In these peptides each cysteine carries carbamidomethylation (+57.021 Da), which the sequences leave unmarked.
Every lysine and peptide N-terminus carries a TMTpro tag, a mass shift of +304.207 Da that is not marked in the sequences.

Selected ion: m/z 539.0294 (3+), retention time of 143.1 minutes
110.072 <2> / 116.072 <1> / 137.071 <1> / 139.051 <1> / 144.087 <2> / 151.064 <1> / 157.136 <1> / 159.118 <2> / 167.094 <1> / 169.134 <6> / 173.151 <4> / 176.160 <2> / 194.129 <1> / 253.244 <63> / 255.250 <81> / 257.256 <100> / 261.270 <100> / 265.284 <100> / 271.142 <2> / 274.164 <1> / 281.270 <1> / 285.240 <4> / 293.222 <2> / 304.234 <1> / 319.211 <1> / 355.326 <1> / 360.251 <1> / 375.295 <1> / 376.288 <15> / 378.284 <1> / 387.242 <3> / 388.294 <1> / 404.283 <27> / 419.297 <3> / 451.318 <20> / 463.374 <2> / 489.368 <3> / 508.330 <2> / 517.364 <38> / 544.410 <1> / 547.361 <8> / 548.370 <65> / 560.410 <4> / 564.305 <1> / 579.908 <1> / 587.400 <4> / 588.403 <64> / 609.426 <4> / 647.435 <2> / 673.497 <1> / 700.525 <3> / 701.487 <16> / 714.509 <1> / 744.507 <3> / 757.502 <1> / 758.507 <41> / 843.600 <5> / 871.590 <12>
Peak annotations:
mz,ion
451.318,y(1)
548.370,y(2)
647.435,y(3)
404.283,b(1)
517.364,b(2)
588.403,b(3)
701.487,b(4)
758.507,b(5)
871.590,b(6)
376.288,a(1)
489.368,a(2)
560.410,a(3)
843.600,a(6)
Proposed peptide: VIALGLPVPK, 0.99
Chemical formula: C65[13C]14H137N13[15N]4O17 | Cleavages seen: 9 of 9 | Observed mass: 1614.066 Da | Stretches of unproven order: none

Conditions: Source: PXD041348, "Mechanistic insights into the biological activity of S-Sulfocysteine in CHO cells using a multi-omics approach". Sample origin: Cricetulus griseus. Cleaved with trypsin. Spectrometer: timsTOF Pro.